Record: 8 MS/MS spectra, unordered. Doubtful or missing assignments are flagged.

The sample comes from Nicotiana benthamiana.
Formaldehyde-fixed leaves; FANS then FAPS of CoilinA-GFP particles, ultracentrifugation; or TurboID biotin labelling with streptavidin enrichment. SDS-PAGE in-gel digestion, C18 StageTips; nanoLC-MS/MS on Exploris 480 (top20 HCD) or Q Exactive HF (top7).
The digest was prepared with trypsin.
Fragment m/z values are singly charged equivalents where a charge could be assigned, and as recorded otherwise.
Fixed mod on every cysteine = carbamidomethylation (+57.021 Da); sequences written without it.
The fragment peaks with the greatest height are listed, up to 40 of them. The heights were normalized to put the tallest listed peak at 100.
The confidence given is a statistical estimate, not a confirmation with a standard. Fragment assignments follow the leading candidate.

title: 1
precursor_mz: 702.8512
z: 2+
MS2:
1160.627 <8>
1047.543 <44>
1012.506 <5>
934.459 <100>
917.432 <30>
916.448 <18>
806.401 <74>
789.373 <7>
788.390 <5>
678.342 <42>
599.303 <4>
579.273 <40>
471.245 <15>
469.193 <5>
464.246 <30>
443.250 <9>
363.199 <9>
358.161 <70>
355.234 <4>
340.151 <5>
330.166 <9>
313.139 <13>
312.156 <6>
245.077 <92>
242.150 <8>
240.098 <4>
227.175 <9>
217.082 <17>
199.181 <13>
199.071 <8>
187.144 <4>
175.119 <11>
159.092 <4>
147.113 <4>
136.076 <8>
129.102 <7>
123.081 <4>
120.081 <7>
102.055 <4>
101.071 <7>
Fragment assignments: -
Rank 1: no confident match

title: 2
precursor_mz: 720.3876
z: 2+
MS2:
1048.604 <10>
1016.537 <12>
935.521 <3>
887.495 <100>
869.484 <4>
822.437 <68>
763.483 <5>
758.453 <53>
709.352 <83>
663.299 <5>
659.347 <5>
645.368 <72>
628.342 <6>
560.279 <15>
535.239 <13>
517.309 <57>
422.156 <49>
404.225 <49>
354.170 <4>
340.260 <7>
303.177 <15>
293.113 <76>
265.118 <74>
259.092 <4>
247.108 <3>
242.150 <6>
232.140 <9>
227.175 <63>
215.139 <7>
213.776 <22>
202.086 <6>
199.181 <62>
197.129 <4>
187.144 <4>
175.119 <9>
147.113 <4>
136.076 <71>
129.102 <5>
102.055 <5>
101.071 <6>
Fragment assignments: -
Rank 1: unassigned

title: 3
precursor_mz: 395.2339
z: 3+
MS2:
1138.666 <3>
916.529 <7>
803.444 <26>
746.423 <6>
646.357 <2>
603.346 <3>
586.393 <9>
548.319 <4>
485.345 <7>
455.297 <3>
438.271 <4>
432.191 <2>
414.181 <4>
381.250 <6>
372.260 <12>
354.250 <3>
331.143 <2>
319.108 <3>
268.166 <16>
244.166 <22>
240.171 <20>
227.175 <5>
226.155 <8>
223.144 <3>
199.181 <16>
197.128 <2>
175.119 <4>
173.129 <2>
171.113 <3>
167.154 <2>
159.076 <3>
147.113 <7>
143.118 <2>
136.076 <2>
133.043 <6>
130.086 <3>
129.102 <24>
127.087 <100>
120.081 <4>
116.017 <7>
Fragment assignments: -
Rank 1: no confident match

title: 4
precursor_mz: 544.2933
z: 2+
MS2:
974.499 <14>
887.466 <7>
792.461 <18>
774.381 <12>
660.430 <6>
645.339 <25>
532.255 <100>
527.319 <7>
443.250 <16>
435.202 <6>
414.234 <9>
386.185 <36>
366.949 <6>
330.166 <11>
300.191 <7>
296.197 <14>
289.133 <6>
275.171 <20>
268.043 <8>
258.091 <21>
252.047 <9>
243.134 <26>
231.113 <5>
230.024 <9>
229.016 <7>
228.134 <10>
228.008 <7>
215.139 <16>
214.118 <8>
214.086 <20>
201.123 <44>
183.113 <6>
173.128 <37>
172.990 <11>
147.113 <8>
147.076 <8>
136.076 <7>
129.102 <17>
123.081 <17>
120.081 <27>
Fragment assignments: 147.08 = y1 | 173.13 = a2 | 183.11 = b2-H2O | 201.12 = b2 | 215.14 = internal-IE-CO | 243.13 = internal-IE | 258.09 = internal-PC | 275.17 = y2 | 289.13 = internal-CK | 296.20 = b3-H2O | 330.17 = internal-SIE | 386.19 = internal-PCK | 435.20 = y3 | 443.25 = b4 | 532.26 = y4 | 645.34 = y5 | 774.38 = y6 | 887.47 = y7 | 974.50 = y8
Rank 1: LSIEIPCKQ
ID confidence: very high, 99%
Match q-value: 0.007

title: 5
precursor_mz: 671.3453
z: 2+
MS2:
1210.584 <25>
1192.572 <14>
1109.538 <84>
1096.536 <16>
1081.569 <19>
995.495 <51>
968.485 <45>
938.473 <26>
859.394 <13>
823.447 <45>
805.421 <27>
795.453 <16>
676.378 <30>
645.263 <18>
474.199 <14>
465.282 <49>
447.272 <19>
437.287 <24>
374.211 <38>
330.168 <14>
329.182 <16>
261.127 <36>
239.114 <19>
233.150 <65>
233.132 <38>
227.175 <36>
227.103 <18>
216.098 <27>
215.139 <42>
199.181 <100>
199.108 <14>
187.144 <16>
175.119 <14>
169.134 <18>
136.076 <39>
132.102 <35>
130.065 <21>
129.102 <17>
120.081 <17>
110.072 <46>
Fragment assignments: 129.10 = y1-H2O | 136.08 = imm. Y | 233.13 = a2 | 261.13 = b2 | 374.21 = b3 | 805.42 = y8 | 968.49 = y9 | 1081.57 = y10
Rank 1: M[+15.9949]LLYGGIYGNPK
ID confidence: low, 55%
Not ruled out: another sequence or form (low, 45%)

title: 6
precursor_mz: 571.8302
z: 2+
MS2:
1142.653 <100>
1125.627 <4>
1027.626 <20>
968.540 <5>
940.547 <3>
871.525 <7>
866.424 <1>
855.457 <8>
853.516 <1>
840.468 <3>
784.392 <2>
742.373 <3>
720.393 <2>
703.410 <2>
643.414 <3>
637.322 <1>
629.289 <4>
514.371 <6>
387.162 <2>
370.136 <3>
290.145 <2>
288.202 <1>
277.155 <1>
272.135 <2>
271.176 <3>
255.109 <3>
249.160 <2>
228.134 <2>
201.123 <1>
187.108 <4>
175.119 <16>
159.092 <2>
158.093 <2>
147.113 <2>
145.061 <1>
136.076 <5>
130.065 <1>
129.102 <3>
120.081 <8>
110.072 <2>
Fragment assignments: -
Rank 1: unknown

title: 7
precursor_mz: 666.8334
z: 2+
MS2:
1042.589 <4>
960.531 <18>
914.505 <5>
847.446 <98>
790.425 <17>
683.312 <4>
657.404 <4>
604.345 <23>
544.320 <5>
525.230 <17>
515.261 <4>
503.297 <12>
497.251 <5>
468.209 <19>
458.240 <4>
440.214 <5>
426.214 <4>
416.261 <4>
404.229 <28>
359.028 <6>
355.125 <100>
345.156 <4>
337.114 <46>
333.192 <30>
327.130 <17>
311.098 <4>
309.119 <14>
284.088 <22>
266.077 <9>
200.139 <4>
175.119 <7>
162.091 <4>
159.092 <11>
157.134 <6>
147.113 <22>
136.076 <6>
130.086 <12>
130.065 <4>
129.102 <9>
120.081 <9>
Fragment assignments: -
Rank 1: no peptide assigned

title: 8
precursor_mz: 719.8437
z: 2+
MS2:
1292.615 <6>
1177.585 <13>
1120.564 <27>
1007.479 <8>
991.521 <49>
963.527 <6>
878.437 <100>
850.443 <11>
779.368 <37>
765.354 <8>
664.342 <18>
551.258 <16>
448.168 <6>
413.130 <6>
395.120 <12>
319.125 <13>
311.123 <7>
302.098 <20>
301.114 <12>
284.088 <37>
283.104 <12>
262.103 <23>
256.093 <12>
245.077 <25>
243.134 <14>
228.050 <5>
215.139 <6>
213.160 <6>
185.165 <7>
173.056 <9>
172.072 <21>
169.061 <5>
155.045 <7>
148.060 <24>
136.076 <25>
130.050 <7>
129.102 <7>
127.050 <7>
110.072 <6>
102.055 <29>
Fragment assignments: -
Rank 1: no peptide assigned